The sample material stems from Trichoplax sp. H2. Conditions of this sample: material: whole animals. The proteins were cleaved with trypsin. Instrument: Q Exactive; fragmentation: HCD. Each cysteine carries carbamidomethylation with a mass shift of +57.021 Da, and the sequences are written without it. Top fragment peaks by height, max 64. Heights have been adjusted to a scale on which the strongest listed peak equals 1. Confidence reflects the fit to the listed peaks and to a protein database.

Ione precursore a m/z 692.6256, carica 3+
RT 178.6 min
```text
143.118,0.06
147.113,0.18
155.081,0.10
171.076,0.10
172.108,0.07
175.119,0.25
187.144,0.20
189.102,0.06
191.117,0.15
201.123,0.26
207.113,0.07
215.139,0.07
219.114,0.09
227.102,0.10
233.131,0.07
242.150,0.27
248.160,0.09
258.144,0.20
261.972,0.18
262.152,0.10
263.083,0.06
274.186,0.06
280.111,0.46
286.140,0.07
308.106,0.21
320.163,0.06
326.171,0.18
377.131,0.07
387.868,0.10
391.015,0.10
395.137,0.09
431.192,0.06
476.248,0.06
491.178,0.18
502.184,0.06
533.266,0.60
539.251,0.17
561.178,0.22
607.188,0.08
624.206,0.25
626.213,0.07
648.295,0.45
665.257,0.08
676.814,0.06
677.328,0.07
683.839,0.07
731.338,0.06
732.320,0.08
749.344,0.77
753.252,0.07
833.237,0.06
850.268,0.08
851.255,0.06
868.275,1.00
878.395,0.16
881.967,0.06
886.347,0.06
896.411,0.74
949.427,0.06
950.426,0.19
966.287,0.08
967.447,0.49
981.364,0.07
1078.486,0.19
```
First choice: CFSNDEDIQAFTDGNNTK - 99%
Molecular formula: C85H126N24O35S
Calculated mass: 2074.8538 Da
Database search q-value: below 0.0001
Protein: Microsomal glutathione S-transferase 1 (TRIADDRAFT_63627, B3RNC7)
Measured neutral mass: 2074.855 Da
Assigned peaks: 147.113 (y1 +K), 248.160 (y2 +T), 476.248 (y4 +NN), 533.266 (y5 +G), 648.295 (y6 +D), 749.344 (y7 +T), 896.411 (y8 +F), 967.447 (y9 +A), 308.106 (b2 +CF), 395.137 (b3 +S), 624.206 (b5 +ND), 753.252 (b6 +E), 868.275 (b7 +D), 981.364 (b8 +I), 731.338 (y7-H2O), 732.320 (y7-NH3), 878.395 (y8-H2O), 949.427 (y9-H2O), 950.426 (y9-NH3), 1078.486 (y10-NH3), 539.251 (y10-H2O²⁺), 377.131 (b3-H2O), 607.188 (b5-NH3), 850.268 (b7-H2O), 851.255 (b7-NH3), 280.111 (a2), 191.117 (internal AF-CO), 219.114 (internal AF), 242.150 (internal IQ), 320.163 (internal AFT)